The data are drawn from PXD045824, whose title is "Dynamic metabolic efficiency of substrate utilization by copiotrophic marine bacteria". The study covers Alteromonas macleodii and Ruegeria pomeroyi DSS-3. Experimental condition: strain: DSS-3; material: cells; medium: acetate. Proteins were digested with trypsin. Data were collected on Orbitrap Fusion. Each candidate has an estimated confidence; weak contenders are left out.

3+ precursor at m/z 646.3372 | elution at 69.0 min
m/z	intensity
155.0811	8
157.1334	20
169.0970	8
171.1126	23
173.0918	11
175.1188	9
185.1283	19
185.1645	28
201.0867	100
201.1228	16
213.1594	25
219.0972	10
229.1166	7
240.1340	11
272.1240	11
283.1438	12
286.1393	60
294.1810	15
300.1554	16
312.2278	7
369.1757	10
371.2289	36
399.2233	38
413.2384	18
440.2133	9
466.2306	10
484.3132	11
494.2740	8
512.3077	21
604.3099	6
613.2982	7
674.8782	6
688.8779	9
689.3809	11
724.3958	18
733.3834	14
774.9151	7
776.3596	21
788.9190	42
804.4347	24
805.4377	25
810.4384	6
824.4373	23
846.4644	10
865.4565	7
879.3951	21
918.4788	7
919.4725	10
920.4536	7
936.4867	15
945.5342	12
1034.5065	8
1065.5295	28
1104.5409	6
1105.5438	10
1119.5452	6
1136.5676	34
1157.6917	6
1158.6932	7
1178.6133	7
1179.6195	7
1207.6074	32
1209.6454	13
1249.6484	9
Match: VADILPKRDEAPAAEAAEA, 0.99
Modified residues: none; Elemental formula: C83H137N23O30; Theoretical neutral mass: 1935.9902 Da; Explained intensity: 46%; Bond coverage: 10 of 18; Taxon: Ruegeria pomeroyi; Order not fixed by the main ion series: P6-A13, E18-A19
Peak labels:
155.0811	8	?
157.1334	20	?
169.0970	8	?
171.1126	23	b2
173.0918	11	?
175.1188	9	?
185.1283	19	?
185.1645	28	?
201.0867	100	y2-H2O
201.1228	16	?
213.1594	25	?
219.0972	10	y2
229.1166	7	?
240.1340	11	internal-APA
272.1240	11	y3-H2O
283.1438	12	?
286.1393	60	b3
294.1810	15	?
300.1554	16	internal-ADI
312.2278	7	?
369.1757	10	internal-EAPA
371.2289	36	a4
399.2233	38	b4
413.2384	18	internal-ADIL
440.2133	9	internal-PAAEA
466.2306	10	?
484.3132	11	a5
494.2740	8	?
512.3077	21	b5
604.3099	6	?
613.2982	7	?
674.8782	6	?
688.8779	9	b13++
689.3809	11	b13++ isotope
724.3958	18	b14++
733.3834	14	?
774.9151	7	?
776.3596	21	?
788.9190	42	b15++
804.4347	24	?
805.4377	25	?
810.4384	6	?
824.4373	23	b16++
846.4644	10	?
865.4565	7	?
879.3951	21	?
918.4788	7	?
919.4725	10	y18++
920.4536	7	?
936.4867	15	?
945.5342	12	?
1034.5065	8	?
1065.5295	28	?
1104.5409	6	?
1105.5438	10	?
1119.5452	6	?
1136.5676	34	?
1157.6917	6	?
1158.6932	7	?
1178.6133	7	?
1179.6195	7	?
1207.6074	32	?
1209.6454	13	?
1249.6484	9	?